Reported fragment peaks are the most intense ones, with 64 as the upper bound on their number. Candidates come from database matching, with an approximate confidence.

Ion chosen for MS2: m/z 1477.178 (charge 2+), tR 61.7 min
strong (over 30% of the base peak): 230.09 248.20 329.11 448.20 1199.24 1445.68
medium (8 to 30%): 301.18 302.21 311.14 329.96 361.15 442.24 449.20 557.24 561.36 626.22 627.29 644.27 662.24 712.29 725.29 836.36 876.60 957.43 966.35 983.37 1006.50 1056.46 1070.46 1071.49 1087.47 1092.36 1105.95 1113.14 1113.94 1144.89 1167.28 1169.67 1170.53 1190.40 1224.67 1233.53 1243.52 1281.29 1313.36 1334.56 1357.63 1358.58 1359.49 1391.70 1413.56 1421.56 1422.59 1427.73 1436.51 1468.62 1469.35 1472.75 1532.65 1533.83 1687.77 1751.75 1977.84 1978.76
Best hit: (cam)-DGVLDSVTDQDSKDSTYSM(ox)SSTLSLTK (65%) or D(cam)GVLDSVTDQDSKDSTYSM(ox)SSTLSLTK (10%)
Observed mass: 2952.341 Da
Peak labels (best match): [(329.11, "b3"), (230.09, "b2"), (1199.24, "y22++"), (448.20, "y4"), (248.20, "y2"), (626.22, "b6-H2O"), (557.24, "b5"), (725.29, "b7-H2O"), (836.36, "y8"), (644.27, "b6"), (1105.95, "y20++"), (1532.65, "b14"), (1313.36, "y24++"), (442.24, "b4"), (1421.56, "y13"), (561.36, "y5"), (1233.53, "y11"), (361.15, "y3"), (301.18, "a3"), (983.37, "y9"), (876.60, "y16++"), (1751.75, "y16"), (1070.46, "b10-NH3 or y10"), (1334.56, "y12"), (627.29, "b6-H2O iso1"), (1533.83, "b14 iso1"), (1977.84, "y18-NH3"), (311.14, "b3-H2O"), (1087.47, "b10"), (1978.76, "y18-NH3 iso1"), (1422.59, "y13 iso1")]

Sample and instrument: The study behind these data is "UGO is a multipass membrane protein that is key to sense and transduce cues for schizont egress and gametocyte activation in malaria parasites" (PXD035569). The analysed material came from Plasmodium berghei ANKA. Sample conditions: strain: ANKA; material: purified gametocytes; extract: co-immunoprecipitation, on-bead trypsin digest. Proteolysis was carried out with trypsin. Acquired on Orbitrap Fusion Lumos. Fragment m/z values are accurate only to about 0.5.